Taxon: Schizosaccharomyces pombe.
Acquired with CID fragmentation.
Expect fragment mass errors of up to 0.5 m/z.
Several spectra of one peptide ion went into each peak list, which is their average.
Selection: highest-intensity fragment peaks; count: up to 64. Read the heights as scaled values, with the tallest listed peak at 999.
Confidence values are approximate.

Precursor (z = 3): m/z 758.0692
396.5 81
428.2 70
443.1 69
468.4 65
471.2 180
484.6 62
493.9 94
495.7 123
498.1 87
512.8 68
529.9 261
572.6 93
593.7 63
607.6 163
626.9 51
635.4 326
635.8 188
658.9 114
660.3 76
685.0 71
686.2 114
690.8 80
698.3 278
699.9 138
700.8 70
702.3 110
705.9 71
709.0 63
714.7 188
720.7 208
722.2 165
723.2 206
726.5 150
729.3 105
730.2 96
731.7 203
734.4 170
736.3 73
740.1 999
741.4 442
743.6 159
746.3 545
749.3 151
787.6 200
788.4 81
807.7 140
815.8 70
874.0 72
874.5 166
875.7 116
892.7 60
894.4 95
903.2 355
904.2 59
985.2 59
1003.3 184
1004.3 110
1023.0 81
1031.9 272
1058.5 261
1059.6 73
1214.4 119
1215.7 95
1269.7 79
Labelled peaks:
b5: 468.4
y4: 471.2
y11(2+): 529.9
y13(2+): 635.4
y14(2+): 686.2
b14-18(2+): 690.8
b14(2+): 699.9
b7: 702.3
y15(2+): 729.3
b15-18(2+): 734.4
b15(2+): 743.6
b17(2+): 807.7
y9: 874.5
y18(2+): 903.2
y21(2+): 1031.9
y11: 1058.5
y11 M+1: 1059.6
y13: 1269.7
Peptide matches:
* IPSAVPHISTPNPSSGASTPNIK - very high
Molecular formula: C99H162N28O33; Matched intensity: 31%; Protein match: Serine/threonine-protein kinase ksg1 (ksg1, Q12701); Position in protein: 72-94; Protein's organism: Schizosaccharomyces pombe; Order taken from the database: I1-P2, S3-V5, P6-H7, P11-N12, P13-S14, G16-A17, S18-T19, P20-K23